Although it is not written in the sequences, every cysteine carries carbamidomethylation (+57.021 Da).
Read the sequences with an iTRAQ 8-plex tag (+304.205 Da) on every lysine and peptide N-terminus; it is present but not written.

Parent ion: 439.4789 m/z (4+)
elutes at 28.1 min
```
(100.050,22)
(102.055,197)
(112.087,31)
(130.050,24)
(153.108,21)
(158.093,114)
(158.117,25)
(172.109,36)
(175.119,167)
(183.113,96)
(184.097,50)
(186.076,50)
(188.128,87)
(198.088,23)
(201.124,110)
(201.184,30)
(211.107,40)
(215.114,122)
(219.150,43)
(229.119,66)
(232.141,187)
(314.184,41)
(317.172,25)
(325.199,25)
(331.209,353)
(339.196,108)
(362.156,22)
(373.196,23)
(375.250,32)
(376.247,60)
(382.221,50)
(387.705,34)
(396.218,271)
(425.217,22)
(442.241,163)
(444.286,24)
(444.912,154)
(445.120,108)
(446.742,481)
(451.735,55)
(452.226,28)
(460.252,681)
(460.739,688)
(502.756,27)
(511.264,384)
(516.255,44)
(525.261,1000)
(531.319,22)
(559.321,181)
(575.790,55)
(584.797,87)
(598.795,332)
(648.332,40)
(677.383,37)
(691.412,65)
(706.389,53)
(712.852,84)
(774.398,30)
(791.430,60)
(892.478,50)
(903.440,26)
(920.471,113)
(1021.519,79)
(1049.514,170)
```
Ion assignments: y1 +R = 175.119 | y2 +G = 232.141 | y3 +V = 331.209 | y4 +E = 460.252 | y5 +V = 559.321 | y6 +F = 706.389 | b3 +RSE = 677.383 | b3^2+ = 339.196 | b4 +N = 791.430 | b4^2+ = 396.218 | b5 +E = 920.471 | b5^2+ = 460.739 | b6 +E = 1049.514 | b6^2+ = 525.261 | b7^2+ +F = 598.795 | b8^2+ +V = 648.332 | b9^2+ +E = 712.852 | y1-NH3 = 158.093 | y2-NH3 = 215.114 | y3-NH3 = 314.184 | y4-H2O = 442.241 | b2-NH3 = 531.319 | b4-NH3 = 774.398 | b4-NH3^2+ = 387.705 | b5-NH3 = 903.440 | b5-H2O^2+ = 451.735 | b5-NH3^2+ = 452.226 | b6-H2O^2+ = 516.255 | a5 = 892.478 | a6 = 1021.519 | internal VE-CO = 201.124 | internal VE-H2O = 211.107 | internal VE = 229.119 | immonium E = 102.055 | immonium R-NH3 = 112.087
Matches:
* RSENEEFVEVGR (0.99)
Mods: only the fixed ones
Elemental formula: C67[13C]7H119N22[15N]O26
Monoisotopic mass: 1753.8902 Da
Precursor mass error: -2.1 ppm
Cleavages seen: 9 of 11
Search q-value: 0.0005
Neutral mass: 1753.886 Da

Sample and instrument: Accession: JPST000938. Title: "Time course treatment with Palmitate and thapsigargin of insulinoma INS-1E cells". In terms of species, the sample is from Rattus rattus. Sample conditions: material: INS-1E insulinoma cells; strain: INS-1E. Peptides were generated by digestion with trypsin. Instrument and fragmentation method: LTQ Orbitrap Velos, HCD.